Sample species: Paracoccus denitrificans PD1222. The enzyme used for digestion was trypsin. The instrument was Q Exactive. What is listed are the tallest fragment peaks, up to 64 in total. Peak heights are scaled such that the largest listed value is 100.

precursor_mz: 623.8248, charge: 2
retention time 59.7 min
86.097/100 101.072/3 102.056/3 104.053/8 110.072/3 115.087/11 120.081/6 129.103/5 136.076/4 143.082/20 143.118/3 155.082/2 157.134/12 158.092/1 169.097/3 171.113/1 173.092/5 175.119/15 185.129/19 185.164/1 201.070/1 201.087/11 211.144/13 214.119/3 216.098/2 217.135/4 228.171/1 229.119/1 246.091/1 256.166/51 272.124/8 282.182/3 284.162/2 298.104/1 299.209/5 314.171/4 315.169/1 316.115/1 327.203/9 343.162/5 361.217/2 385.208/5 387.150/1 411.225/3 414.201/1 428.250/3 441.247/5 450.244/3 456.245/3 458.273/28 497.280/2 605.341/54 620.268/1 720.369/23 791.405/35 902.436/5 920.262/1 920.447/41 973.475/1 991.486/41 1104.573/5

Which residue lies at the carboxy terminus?
It is arginine (R).

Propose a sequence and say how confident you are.
AALAEADFPSVR (very strong, 99%)

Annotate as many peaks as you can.
175.119 = y1 | 361.217 = y3 | 458.273 = y4 | 605.341 = y5 | 720.369 = y6 | 791.405 = y7 | 920.447 = y8 | 991.486 = y9 | 1104.573 = y10 | 143.082 = b2 | 256.166 = b3 | 327.203 = b4 | 456.245 = b5 | 158.092 = y1-NH3 | 441.247 = y4-NH3 | 902.436 = y8-H2O | 115.087 = a2 | 228.171 = a3 | 299.209 = a4 | 428.250 = a5 | 157.134 = int AL-CO | 173.092 = int AE-CO | 185.129 = int AL | 201.087 = int AE | 272.124 = int AEA | 284.162 = int PSV | 298.104 = int EAD-H2O | 314.171 = int LAE | 316.115 = int EAD | 385.208 = int ALAE | 387.150 = int AEAD | 86.097 = immonium L/I | 102.056 = immonium E | 120.081 = immonium F

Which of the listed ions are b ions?
b2, b3, b4 and b5.